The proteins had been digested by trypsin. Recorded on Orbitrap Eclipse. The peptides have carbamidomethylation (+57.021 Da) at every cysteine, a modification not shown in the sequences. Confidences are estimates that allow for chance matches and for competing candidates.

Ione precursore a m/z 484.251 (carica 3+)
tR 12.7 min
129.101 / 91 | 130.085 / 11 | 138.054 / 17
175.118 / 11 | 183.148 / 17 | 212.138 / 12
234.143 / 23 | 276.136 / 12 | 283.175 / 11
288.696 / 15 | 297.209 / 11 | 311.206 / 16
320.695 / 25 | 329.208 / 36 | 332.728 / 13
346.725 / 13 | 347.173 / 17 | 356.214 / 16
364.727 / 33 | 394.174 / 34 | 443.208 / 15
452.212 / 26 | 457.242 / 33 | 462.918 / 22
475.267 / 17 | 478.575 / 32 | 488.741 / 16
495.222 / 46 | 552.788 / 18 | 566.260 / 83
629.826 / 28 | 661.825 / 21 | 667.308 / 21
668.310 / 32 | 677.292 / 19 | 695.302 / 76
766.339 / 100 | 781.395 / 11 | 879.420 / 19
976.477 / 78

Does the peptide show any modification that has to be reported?
Yes - oxidation on M3.

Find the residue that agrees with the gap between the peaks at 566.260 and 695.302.
A residue mass of 129.043, that of glutamate (E), matches the observed gap of 129.042.

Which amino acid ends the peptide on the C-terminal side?
K, lysine.

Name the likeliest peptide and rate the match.
#1 KAM[Oxidation]KPLAEATCSK	high, 99%

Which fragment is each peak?
129.101 y1-H2O | 130.085 y1-NH3 | 234.143 y2 | 276.136 internal M[Oxidation]K | 283.175 b3-CH4SO | 347.173 b3 | 394.174 y3 | 462.918 prec-CH4SO+++ | 475.267 b4 | 478.575 prec-NH3+++ | 488.741 y9++ | 495.222 y4 | 552.788 y10++ | 566.260 y5 | 629.826 y12-CH4SO++ | 661.825 y12++ | 677.292 y6-H2O | 695.302 y6 | 766.339 y7 | 879.420 y8 | 976.477 y9

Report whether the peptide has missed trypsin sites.
1 in total, after K1.

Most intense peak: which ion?
The identity of the m/z 766.339 peak is y7: the last 7 residues (AEATCSK), charge 1+.